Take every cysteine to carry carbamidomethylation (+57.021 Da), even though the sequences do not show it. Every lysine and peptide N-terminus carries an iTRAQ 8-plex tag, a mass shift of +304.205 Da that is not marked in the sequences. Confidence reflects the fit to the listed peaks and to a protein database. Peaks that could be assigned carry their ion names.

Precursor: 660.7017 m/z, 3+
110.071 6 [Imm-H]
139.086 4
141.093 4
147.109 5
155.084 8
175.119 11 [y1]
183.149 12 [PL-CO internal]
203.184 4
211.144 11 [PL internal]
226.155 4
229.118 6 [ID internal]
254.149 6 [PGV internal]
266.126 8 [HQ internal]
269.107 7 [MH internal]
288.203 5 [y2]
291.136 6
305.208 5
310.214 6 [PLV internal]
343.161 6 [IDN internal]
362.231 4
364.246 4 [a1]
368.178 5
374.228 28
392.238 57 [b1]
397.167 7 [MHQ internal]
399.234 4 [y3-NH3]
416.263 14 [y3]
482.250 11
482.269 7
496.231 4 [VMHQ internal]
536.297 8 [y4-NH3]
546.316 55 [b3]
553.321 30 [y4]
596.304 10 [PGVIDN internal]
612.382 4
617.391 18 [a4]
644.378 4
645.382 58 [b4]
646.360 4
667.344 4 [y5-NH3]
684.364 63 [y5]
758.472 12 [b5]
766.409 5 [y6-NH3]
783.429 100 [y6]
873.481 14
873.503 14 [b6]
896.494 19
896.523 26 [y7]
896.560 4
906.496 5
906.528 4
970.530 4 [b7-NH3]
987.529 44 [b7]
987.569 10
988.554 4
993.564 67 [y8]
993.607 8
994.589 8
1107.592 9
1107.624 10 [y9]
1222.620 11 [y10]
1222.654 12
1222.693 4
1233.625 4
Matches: {"SPGVIDNPLVMHQLR": "high"}
Modified residues: only the fixed ones
Calculated monoisotopic mass: 1979.0929 Da
Explained intensity: 77%
Cleavages seen: 13 of 14
Observed mass: 1979.083 Da
Stretches of unproven order: P2-G3

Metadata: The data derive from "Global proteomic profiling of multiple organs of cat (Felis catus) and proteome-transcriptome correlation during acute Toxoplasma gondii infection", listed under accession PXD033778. Taxon: Felis catus. The sample: time: 7 days post-infection. Digestion was done with trypsin. The data come from TripleTOF 5600.